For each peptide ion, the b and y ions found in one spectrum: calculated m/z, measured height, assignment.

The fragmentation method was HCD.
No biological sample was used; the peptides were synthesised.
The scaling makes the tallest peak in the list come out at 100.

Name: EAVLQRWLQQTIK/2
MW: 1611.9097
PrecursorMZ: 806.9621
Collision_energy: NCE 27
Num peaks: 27
147.113 88 y1
201.087 18 b2
260.197 70 y2
300.155 52 b3
361.245 39 y3
413.239 14 b4
489.303 38 y4
562.814 18 b9++
617.362 56 y5
626.844 43 b10++
657.388 27 y10++
677.367 100 b11++
697.399 23 b6
706.922 25 y11++
730.446 18 y6
733.909 14 b12++
742.441 64 y12++
883.478 32 b7
916.525 14 y7
996.562 87 b8
1072.626 19 y8
1124.621 86 b9
1200.685 22 y9
1252.680 65 b10
1313.769 11 y10
1353.727 72 b11
1466.811 74 b12

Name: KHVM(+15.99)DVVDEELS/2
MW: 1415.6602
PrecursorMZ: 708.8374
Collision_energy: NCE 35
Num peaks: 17
106.050 20 y1
110.071 18 imm(H)
219.134 78 y2
266.161 25 b2
363.684 35 b6++
365.230 38 b3
413.218 20 b7++
470.731 95 b8++
512.265 14 b4
535.253 66 b9++
599.774 22 b10++
627.292 42 b5
726.360 86 b6
825.429 94 b7
940.456 91 b8
1069.498 100 b9
1198.541 95 b10

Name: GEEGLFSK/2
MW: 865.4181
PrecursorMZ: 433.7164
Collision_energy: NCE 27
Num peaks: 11
147.113 9 y1
187.071 65 b2
234.145 35 y2
316.114 3 b3
373.135 1 b4
381.213 36 y3
405.206 2 y7++
486.219 1 b5
494.297 6 y4
551.319 55 y5
680.361 100 y6

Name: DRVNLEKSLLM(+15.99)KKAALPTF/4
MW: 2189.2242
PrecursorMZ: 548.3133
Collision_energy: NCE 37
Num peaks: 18
166.086 21 y1
267.134 2 y2
272.135 1 b2
364.187 2 y3
364.190 2 b6++
471.754 3 b8++
485.247 3 b4
528.296 2 b9++
548.315 100 b14+++
571.994 1 b15+++
598.331 4 b5
607.350 1 y16+++
609.689 5 b16+++
722.403 1 b12++
727.373 7 b6
855.468 2 b7
857.488 1 b15++
942.500 1 b8

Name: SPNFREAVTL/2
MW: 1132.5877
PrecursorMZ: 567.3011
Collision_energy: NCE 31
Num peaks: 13
132.102 30 y1
185.092 13 b2
233.150 81 y2
401.696 23 b7++
451.230 15 b8++
501.754 6 b9++
602.305 7 b5
731.347 11 b6
802.384 53 b7
835.467 15 y7
901.453 100 b8
949.510 39 y8
1002.500 25 b9

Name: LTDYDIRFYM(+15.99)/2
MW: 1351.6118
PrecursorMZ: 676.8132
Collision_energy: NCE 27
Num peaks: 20
166.053 27 y1
215.139 37 b2
329.117 10 y2
330.166 13 b3
439.224 1 b7++
476.185 3 y3
493.229 2 b4
512.234 3 y7++
569.747 2 y8++
608.256 6 b5
620.271 12 y9++
632.286 24 y4
721.340 1 b6
745.370 37 y5
860.397 48 y6
877.441 8 b7
1023.460 32 y7
1138.487 100 y8
1187.573 12 b9
1239.535 29 y9

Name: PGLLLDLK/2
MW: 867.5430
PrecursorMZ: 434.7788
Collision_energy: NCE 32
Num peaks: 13
147.113 44 y1
155.081 59 b2
260.197 100 y2
268.166 57 b3
375.224 23 y3
381.250 21 b4
488.308 22 y4
494.334 7 b5
601.392 23 y5
609.361 24 b6
714.476 15 y6
722.445 1 b7
771.497 61 y7

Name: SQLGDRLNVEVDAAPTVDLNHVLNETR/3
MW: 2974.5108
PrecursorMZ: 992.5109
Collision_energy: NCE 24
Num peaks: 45
175.119 10 y1
216.098 7 b2
276.167 17 y2
405.209 4 y3
434.735 6 y7++
491.757 4 y8++
519.252 8 y4
548.299 12 y9++
556.788 9 b10++
605.812 3 y10++
606.323 5 b11++
632.336 21 y5
655.347 8 y11++
663.836 38 b12++
699.355 27 b13++
731.405 16 y6
734.873 12 b14++
754.397 100 y13++
783.400 4 b15++
789.915 15 y14++
825.434 21 y15++
868.464 12 y7
882.947 7 y16++
883.458 8 b17++
884.458 7 b8
932.482 7 y17++
940.971 3 b18++
982.506 16 y8
983.527 37 b9
997.513 3 b19++
1095.591 10 y9
1103.559 3 y20++
1112.569 13 b10
1123.064 8 b21++
1172.598 13 b22++
1210.617 18 y10
1229.140 6 b23++
1309.686 6 y11
1326.665 12 b12
1350.683 10 b25++
1397.702 10 b13
1410.734 8 y12
1468.739 47 b14
1507.786 44 y13
1578.823 4 y14

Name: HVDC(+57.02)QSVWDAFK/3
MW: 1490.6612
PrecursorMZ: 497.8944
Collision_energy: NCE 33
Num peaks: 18
147.113 27 y1
183.113 3 y3++
237.135 31 b2
256.600 5 b4++
294.181 30 y2
320.629 6 b5++
333.666 3 y5++
352.162 27 b3
364.145 7 b6++
365.218 29 y3
480.245 33 y4
512.192 29 b4
640.251 22 b5
666.325 100 y5
727.283 18 b6
765.393 26 y6
826.351 4 b7
852.425 19 y7

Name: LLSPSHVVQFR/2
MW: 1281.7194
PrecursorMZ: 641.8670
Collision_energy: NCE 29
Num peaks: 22
175.119 7 y1
227.175 23 b2
314.207 9 b3
322.187 3 y2
393.224 21 y6++
411.260 1 b4
436.741 13 y7++
450.246 7 y3
485.267 74 y8++
528.783 100 y9++
549.314 22 y4
585.325 11 y10++
635.351 3 b6
648.383 20 y5
734.420 4 b7
785.442 12 y6
833.488 2 b8
872.474 12 y7
961.547 1 b9
969.526 39 y8
1056.558 34 y9
1169.643 2 y10